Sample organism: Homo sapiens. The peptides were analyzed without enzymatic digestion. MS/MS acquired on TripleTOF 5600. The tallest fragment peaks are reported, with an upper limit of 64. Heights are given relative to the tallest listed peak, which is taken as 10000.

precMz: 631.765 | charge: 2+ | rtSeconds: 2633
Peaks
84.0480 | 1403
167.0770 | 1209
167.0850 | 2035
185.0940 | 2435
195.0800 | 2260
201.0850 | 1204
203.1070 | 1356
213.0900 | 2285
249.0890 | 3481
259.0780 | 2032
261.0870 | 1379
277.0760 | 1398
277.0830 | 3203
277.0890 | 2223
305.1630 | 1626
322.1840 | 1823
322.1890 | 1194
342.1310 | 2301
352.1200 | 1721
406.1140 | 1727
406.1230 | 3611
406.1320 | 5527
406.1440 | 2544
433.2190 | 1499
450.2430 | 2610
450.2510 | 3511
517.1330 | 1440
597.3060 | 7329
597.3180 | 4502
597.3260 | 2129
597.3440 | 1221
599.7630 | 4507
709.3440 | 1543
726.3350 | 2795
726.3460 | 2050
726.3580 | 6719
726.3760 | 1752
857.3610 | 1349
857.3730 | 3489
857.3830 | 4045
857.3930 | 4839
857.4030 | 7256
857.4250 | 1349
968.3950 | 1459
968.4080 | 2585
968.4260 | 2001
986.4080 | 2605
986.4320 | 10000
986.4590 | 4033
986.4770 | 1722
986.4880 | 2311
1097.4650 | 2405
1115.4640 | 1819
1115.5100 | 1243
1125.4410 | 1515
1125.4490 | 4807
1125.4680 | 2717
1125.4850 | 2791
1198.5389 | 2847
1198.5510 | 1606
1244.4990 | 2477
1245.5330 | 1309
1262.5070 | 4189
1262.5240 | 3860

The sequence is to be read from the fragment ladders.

In neutral form, the 2+ precursor at m/z 631.765 has a mass of 1261.515 Da.

y series, read from the C-terminus, beginning at water plus a proton (19.018):
y2 322.1890: +303.1712 = tentatively F + R, order unknown
y3 450.2430: +128.0540 = Q
y4 597.3180: +147.0750 = F
y5 726.3580: +129.0400 = E
y6 857.3930: +131.0350 = M
y7 986.4320: +129.0390 = E
y8 1115.4640: +129.0320 = E
From the last y ion up to MH+: 147.06 = M(+15.99)

For the b series, read from the N-terminus and start from a proton (1.007):
b2 277.0830: +276.0757 = tentatively E + M(+15.99), order unknown
b3 406.1320: +129.0490 = E

Sequence with mass gaps: M(+15.99)EEMEFQ(303.1712 Da).

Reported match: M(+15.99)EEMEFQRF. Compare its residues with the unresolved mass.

303.1712 = RF (calculated 303.170)
Its calculated mass is 1261.511 Da, and the precursor gives 1261.515.

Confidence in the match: secure
What each peak is: 249.09 -> a2 | 259.08 -> b2-18 | 277.08 -> b2 | 305.16 -> y2-17 | 322.19 -> y2 | 406.13 -> b3 | 433.22 -> y3-17 | 450.24 -> y3 | 597.32 -> y4 | 599.76 -> p-64^2 | 709.34 -> y5-17 | 726.36 -> y5 | 857.39 -> y6 | 968.43 -> y7-18 | 986.43 -> y7 | 1097.47 -> y8-18 | 1115.46 -> y8 | 1262.51 -> p